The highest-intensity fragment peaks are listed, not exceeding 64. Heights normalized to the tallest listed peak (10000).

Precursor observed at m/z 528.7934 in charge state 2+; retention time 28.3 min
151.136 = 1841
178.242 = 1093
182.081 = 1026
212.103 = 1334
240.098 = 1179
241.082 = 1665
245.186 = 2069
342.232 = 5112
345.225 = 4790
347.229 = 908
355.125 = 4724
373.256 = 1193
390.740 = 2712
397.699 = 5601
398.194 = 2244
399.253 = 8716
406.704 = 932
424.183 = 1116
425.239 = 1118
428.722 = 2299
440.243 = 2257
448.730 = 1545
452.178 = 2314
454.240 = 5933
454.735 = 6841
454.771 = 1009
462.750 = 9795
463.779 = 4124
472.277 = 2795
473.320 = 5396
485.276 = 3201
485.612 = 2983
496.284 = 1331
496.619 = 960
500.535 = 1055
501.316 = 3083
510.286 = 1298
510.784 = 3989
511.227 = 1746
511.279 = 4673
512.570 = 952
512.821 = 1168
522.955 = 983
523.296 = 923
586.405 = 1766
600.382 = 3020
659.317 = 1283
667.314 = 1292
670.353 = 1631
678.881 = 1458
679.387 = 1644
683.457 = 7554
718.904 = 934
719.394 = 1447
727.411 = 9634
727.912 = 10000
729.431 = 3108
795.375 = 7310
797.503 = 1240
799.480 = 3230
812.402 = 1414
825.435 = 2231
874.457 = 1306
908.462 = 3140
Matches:
#1 QEAQRAQLL | 0.90
Calculated mass: 1055.5724 Da | Cleavages seen: 3 of 8 | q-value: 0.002 | Protein: GTPase IMAP family member 4 (GIMAP4, Q9NUV9) | Precursor neutral mass: 1055.572 Da
Interpreted peaks: 245.186 [y2], 600.382 [y5], 799.480 [y7], 812.402 [b7], 406.704 [b7(2+)], 240.098 [b2-18], 241.082 [b2-17], 667.314 [b6-17], 795.375 [b7-17], 397.699 [b7-18(2+)], 398.194 [b7-17(2+)], 908.462 [b8-17], 454.240 [b8-18(2+)], 454.735 [b8-17(2+)]

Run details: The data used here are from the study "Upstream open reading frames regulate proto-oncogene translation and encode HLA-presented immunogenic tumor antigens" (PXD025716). Sample source (organism): Homo sapiens. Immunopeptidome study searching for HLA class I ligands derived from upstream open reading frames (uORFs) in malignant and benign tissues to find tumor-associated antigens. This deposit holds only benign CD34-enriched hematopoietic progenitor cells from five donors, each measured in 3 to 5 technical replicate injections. No protease was used to prepare these peptides. These are CID spectra.